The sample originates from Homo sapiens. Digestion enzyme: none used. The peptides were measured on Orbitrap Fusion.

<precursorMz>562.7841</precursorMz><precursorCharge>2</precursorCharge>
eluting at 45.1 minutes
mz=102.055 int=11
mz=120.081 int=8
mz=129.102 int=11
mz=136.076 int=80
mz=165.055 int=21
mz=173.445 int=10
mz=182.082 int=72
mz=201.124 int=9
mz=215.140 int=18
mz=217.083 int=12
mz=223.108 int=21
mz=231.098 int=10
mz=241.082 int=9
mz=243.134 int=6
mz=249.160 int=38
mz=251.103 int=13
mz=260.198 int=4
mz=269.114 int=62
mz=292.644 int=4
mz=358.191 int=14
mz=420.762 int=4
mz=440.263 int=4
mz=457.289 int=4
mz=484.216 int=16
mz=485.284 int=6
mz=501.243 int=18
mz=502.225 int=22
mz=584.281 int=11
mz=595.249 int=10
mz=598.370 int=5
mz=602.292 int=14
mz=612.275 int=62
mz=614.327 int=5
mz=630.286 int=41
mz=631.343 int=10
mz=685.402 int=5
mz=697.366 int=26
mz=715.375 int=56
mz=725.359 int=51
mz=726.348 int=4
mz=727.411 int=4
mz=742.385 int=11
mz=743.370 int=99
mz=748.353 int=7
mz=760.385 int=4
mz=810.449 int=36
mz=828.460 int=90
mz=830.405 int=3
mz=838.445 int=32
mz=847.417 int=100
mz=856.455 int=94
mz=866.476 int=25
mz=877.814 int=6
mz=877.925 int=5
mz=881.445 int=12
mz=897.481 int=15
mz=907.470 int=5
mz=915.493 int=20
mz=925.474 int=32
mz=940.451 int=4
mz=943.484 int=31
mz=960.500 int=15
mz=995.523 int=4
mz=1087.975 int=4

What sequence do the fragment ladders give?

The precursor ion (m/z 562.7841, charge 2+) has a neutral mass of 1123.554 Da.

y fragments, read from the C-terminus, starting with one water and one proton (19.018):
y1 182.082: +163.064 = Y
y2 269.114: +87.032 = S
y ion 866.476: +597.362 = a gap that this step does not resolve
y ion 995.523: +129.047 = E
Gap from the last y ion to MH+: 129.04 = E

The b series goes from the N-terminus, and its starting value is a proton (1.007):
b ion 502.225: +501.218 = a gap that this step does not resolve
b ion 630.286: +128.061 = Q
b ion 743.370: +113.084 = L/I
b ion 856.455: +113.085 = L/I
b ion 943.484: +87.029 = S
From the end of the b ladder to the whole peptide (MH+, less water): 163.07 = Y

Between the cleavages of b 502.225 and y 866.476, by the precursor mass: 243.13 = possibly D + K, or R + S (order not shown)

These singly charged ions give only part of the sequence: EE[gap 243.13]QLLSY. Leu and Ile weigh the same, so both are written L.

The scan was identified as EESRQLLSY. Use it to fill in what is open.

243.13 Da is SR, whose residues add up to 243.133.
Whole peptide: calculated 1123.551 Da, measured 1123.554.

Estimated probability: 0.99
What each peak is: a1 at 102.055, Imm-Y at 136.076, y1 at 182.082, int LS at 201.124, int ES at 217.083, a2 at 231.098, b2-H2O at 241.082, y2-H2O at 251.103, y2 at 269.114, b4-H2O at 484.216, int SRQL at 485.284, int ESRQ at 501.243, b4 at 502.225, a5 at 602.292, b5-H2O at 612.275, b5 at 630.286, a6 at 715.375, b6-H2O at 725.359, b6-NH3 at 726.348, b6 at 743.370, a7 at 828.460, b7-H2O at 838.445, b7 at 856.455, y7 at 866.476, a8 at 915.493, b8-H2O at 925.474, b8 at 943.484, y8 at 995.523